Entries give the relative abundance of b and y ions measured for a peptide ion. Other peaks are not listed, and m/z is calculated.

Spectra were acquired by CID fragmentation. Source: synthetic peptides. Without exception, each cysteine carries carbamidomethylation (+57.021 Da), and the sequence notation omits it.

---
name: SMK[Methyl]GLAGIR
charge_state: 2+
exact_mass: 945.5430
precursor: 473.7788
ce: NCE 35
m_z: [586.367,364.742,728.478,416.262,430.263,772.439,175.119,529.346,659.354,531.296,345.224,602.333,418.212,288.203,386.723,219.080,859.518]
rel_int: [999,929,280,190,190,180,120,120,100,90,80,80,60,30,30,20,10]
ion: ["y6","y7^2","y7","y4","y8^2","b8","y1","y5","b7","b5","y3","b6","b4","y2","b8^2","b2","y8"]

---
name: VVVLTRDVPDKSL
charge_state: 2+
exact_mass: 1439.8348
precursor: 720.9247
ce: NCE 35
m_z: [882.541,655.377,559.309,783.472,658.377,1094.620,621.856,1030.553,572.322,1143.637,1222.715,347.229,668.445,671.390,1242.705,298.213,462.256,929.505,979.594,392.240,773.404]
rel_int: [999,400,340,250,170,160,150,70,60,50,50,40,40,40,40,20,20,20,20,10,10]
ion: ["b8","b12^2","y5","b7","y6","b10","y11^2","y9","y10^2","y10","b11","y3","b6","y12^2","y11","b3","y4","y8","b9","b7^2","y7"]

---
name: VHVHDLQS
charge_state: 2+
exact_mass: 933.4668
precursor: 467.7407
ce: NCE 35
m_z: [415.219,701.373,237.135,351.190,698.347,234.108,588.289,336.203,418.206,829.432,599.278]
rel_int: [999,110,40,40,40,30,30,20,20,20,10]
ion: ["b7^2","b6","b2","b6^2","y6","y2","b5","b3","y7^2","b7","y5"]

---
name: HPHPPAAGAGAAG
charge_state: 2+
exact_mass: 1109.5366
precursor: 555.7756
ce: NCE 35
m_z: [518.260,482.741,447.222,474.231,876.432,235.119,487.246,739.373,418.712,708.358,438.720,469.231,836.416,372.178,964.475,973.485,403.194,637.320,765.379,893.438]
rel_int: [999,879,250,130,130,120,100,100,50,50,40,40,40,30,30,30,20,20,20,20]
ion: ["b12^2","b11^2","b10^2","y7","y11","b2","y12^2","y10","b9^2","b7","y11^2","b4","b9","b3","b11","y12","y6","b6","b8","b10"]

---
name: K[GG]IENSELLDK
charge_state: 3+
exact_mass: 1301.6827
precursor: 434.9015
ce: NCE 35
m_z: [488.308,408.198,375.224,464.740,409.716,343.677,244.658,352.695,617.350,262.140,356.229,521.282,599.315,485.272,815.389,474.238,686.347,300.161,578.796,147.113,309.179,704.383,530.780,818.425,178.618,928.473]
rel_int: [999,749,629,230,210,200,160,160,160,140,130,120,120,100,80,70,70,60,60,40,40,40,20,20,10,10]
ion: ["y4","b6^2","y3","b7^2","y7^2","b5^2","y4^2","y6^2","y5","y2","b2","b8^2","b4","b3","b6","y8^2","b5","b4^2","b9^2","y1","y5^2","y6","y9^2","y7","b2^2","b7"]

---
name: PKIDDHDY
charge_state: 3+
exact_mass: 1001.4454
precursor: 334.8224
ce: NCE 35
m_z: [411.193,353.680,182.081,275.101,297.108,453.204,226.155,227.637,339.239,454.266,549.194,389.156,569.293]
rel_int: [999,240,210,100,100,90,60,40,40,30,30,20,20]
ion: ["b7^2","b6^2","y1","y4^2","y2","y7^2","b2","b4^2","b3","b4","y4","y6^2","b5"]

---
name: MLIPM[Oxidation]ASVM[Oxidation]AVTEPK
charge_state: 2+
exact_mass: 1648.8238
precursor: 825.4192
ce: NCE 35
m_z: [646.815,1292.622,455.269,977.497,1048.534,1406.673,358.216,791.397,1176.583]
rel_int: [999,120,20,20,20,20,10,10,10]
ion: ["y12^2","y12","b4","y9","y10","b13","b3","y7","b11"]

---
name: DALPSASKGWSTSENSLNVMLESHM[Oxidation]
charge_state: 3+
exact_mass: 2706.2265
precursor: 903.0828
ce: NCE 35
m_z: [1204.547,763.311,753.832,972.969,976.423,1095.031,632.271,1038.489,804.356,862.380,1159.552,1271.598,519.187,809.871,866.413,1089.507,1013.505,390.144,847.872,770.404,1290.582,766.355,709.333,827.426,1076.985,1100.537,1176.539,1203.068,300.155,303.112,642.309,969.422,1201.585,488.715,555.277,645.794,710.316,923.434,1033.469,1112.504,1156.020,1417.659,484.240,545.257,550.772,601.296,1288.617,1419.624]
rel_int: [999,445,433,421,253,229,193,193,181,181,169,156,144,144,108,108,96,84,84,72,72,60,48,48,48,48,48,48,36,36,36,36,36,24,24,24,24,24,24,24,24,24,12,12,12,12,12,12]
ion: ["y22^2","y6","y13^2","b19^2","y8","b21^2","y5","b20^2","y14^2","y7","b22^2","b24^2","y4","b16^2","b17^2","y9","b10","y3","y15^2","b8","y11","b15^2","b14^2","b9","y19^2","b11","y10","b23^2","b3","y2","b7","y17^2","b12","y8^2","b6","y11^2","y12^2","b18^2","y18^2","y20^2","y21^2","b14","b5","y9^2","b11^2","b12^2","b13","y12"]

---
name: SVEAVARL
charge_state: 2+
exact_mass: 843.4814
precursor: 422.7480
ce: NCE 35
m_z: [658.388,359.240,187.108,357.201,529.346,713.394,458.309,329.698,486.256,387.187,316.150,288.203,132.102,557.293,229.658,379.232]
rel_int: [999,380,350,330,310,300,250,210,190,180,150,110,60,50,20,20]
ion: ["y6","y3","b2","b7^2","y5","b7","y4","y6^2","b5","b4","b3","y2","y1","b6","y4^2","y7^2"]

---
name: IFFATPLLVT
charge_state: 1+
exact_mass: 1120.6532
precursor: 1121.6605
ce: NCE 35
m_z: [1002.602,903.534,542.355,790.450,861.508,643.403,580.313,1008.576,714.440]
rel_int: [999,340,130,100,40,30,20,20,10]
ion: ["b9","b8","y5","b7","y8","y6","b5","y9","y7"]

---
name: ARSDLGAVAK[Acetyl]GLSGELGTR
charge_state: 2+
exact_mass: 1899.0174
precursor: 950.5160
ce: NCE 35
m_z: [1470.828,430.204,1130.616,1454.760,889.474,1357.743,446.272,841.453,1011.558,1059.579,1229.685,770.416,719.368,793.431,1672.886,1181.664,1567.844,632.336,671.347,832.452,1268.696,1068.580,1300.722,543.289,1325.717,1585.854,1725.913,735.917,333.188,600.310,784.426,914.997,1624.865,812.936,836.947,315.178,534.793,575.315,615.346,663.362,727.884,863.460,530.293,565.812,650.865,679.375]
rel_int: [999,480,430,430,340,280,240,240,210,200,170,150,140,140,140,130,120,80,80,80,80,70,70,60,60,60,60,50,40,40,40,40,40,30,30,20,20,20,20,20,20,20,10,10,10,10]
ion: ["y15","b4","y11","b15","y9","y14","y4","b9","b10","y10","y12","b8","y7","y16^2","y17","b12","b16","y6","b7","y8","b13","b11","y13","b5","b14","y16","b18","y15^2","y3","b6","b16^2","y18^2","b17","b17^2","y17^2","b3","b11^2","y5","y12^2","b14^2","b15^2","b18^2","y10^2","y11^2","y13^2","y14^2"]

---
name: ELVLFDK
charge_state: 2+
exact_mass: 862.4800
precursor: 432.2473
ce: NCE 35
m_z: [409.208,522.292,262.140,621.361,311.184,243.134,147.113,342.202]
rel_int: [999,559,440,150,110,30,20,10]
ion: ["y3","y4","y2","y5","y5^2","b2","y1","b3"]